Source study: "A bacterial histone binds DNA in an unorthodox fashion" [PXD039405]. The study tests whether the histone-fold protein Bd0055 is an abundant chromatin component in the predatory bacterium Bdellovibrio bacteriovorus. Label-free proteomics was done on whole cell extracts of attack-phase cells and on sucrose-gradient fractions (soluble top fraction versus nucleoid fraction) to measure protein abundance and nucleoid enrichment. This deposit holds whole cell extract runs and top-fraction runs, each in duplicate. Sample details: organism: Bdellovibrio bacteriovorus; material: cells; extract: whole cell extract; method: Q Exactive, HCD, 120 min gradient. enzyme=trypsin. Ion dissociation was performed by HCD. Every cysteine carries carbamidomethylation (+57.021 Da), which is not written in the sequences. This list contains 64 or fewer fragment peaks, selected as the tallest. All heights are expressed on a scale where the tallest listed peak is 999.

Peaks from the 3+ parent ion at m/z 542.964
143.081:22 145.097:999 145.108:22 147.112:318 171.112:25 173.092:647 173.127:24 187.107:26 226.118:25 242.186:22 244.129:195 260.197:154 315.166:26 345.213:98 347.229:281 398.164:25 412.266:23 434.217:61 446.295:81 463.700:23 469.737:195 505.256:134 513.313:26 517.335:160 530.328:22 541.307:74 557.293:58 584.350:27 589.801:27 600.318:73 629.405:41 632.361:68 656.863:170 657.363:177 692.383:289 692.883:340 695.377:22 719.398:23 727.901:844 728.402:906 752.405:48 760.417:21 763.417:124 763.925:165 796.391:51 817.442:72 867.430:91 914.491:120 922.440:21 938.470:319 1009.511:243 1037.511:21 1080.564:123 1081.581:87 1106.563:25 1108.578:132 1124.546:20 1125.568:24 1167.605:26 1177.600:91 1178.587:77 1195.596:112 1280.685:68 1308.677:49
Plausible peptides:
  TAAAIREPGGADAVSLK, firm, 99%
Formula: C69H119N21O24 | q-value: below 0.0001 | Protein match: Putative membrane protein with protease subunit (Bd2675, Q6MJU3) | Protein positions: 248-264
Assignments:
143.081: AA internal
145.097: a2
147.112: y1
171.112: AV internal
173.092: b2
187.107: VS internal
226.118: b3-H2O
242.186: y2-H2O
244.129: b3
260.197: y2
315.166: b4
347.229: y3
398.164: PGGAD internal
412.266: AAIR internal
446.295: y4
517.335: y5
584.350: b6
600.318: y12++
632.361: y6
656.863: y13++
657.363: y13++ M+1
692.383: y14++
692.883: y14++ M+1
695.377: b7-H2O
727.901: y15++
728.402: y15++ M+1
760.417: y8
763.417: y16++
763.925: y16++ M+1
817.442: y9
914.491: y10